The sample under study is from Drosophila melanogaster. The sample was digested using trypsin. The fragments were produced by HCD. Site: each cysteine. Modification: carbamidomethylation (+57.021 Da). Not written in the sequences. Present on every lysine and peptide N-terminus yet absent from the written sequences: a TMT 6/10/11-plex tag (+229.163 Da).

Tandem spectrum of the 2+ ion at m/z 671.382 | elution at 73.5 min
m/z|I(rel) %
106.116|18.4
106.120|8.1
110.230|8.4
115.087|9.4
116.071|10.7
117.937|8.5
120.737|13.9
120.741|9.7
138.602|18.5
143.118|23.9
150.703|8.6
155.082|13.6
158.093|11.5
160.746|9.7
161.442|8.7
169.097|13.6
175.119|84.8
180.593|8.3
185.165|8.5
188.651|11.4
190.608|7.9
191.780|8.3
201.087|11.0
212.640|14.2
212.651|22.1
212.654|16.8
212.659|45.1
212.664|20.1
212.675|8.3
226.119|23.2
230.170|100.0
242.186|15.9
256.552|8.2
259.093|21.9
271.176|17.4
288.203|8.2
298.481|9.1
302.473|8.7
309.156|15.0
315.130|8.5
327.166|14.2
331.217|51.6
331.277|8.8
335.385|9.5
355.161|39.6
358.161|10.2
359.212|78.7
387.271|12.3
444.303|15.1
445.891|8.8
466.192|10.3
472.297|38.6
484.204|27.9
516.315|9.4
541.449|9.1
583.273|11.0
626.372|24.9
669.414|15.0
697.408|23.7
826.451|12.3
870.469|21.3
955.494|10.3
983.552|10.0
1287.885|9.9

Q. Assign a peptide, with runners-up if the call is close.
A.
* ELPGAEEVLR, probability 99%

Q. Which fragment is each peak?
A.
158.093 y1-NH3
175.119 y1
226.119 int(PGA)
230.170 intact tag
271.176 y2-NH3
288.203 y2
331.217 a1
355.161 int(PGAE)
358.161 int(EEV)
359.212 b1
387.271 y3
444.303 a2
472.297 b2
484.204 int(PGAEE)
516.315 y4
583.273 int(PGAEEV)
626.372 b4
669.414 a5
697.408 b5
826.451 b6
870.469 y8
955.494 b7
983.552 y9

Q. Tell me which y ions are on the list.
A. y1, y2, y3, y4, y8 and y9.